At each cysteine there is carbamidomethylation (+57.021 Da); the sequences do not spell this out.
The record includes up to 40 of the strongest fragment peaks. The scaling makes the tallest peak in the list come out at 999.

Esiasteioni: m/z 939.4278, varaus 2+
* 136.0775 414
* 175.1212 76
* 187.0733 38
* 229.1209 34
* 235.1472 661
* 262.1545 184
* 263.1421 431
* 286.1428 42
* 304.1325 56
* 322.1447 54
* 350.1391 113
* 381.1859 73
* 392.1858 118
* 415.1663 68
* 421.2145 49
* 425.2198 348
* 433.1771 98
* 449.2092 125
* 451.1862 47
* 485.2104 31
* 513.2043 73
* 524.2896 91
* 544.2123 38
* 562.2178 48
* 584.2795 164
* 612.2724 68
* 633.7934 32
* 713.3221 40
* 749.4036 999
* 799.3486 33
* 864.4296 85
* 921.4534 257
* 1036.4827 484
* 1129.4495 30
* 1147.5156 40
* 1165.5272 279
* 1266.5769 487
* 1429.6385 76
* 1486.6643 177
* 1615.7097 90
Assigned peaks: y1 +R = 175.1212 | y2 +S = 262.1545 | y3 +Y = 425.2198 | y4 +V = 524.2896 | y6 +PQ = 749.4036 | y7 +D = 864.4296 | y8 +G = 921.4534 | y9 +N(deam) = 1036.4827 | y10 +E = 1165.5272 | y11 +T = 1266.5769 | y11 2+ = 633.7934 | y12 +Y = 1429.6385 | y13 +G = 1486.6643 | y14 +E = 1615.7097 | b2 +YV = 263.1421 | b3 +E = 392.1858 | b4 +G = 449.2092 | b5 +Y = 612.2724 | b6 +T = 713.3221 | b10 = 1129.4495 | y10-H2O = 1147.5156 | y14-H2O 2+ = 799.3486 | a2 = 235.1472 | a4 = 421.2145 | a5 = 584.2795 | internal EG = 187.0733 | internal VE = 229.1209 | internal VEG = 286.1428 | internal GYT-H2O = 304.1325 | internal GYT = 322.1447 | internal EGY = 350.1391 | internal EGYT = 451.1862 | immonium Y = 136.0775
Peptide call: YVEGYTEN(deam)GDPQVYSR (very strong, 99%)
Mods: deamidation on N8; Formula: C82H116N20O31; Theoretical neutral mass: 1876.8115 Da; Error: +15.7 ppm; Share of listed intensity explained: 94%; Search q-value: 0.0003; Species: Carnobacterium maltaromaticum; Precursor neutral mass: 1876.841 Da

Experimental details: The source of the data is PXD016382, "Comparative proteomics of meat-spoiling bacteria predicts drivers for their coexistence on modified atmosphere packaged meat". Sample conditions: material: bacterial cells; medium: meat simulation medium; time: exponential growth phase. Digestion enzyme: trypsin. Peptides were fragmented with HCD and the spectra were recorded on Q Exactive HF-X.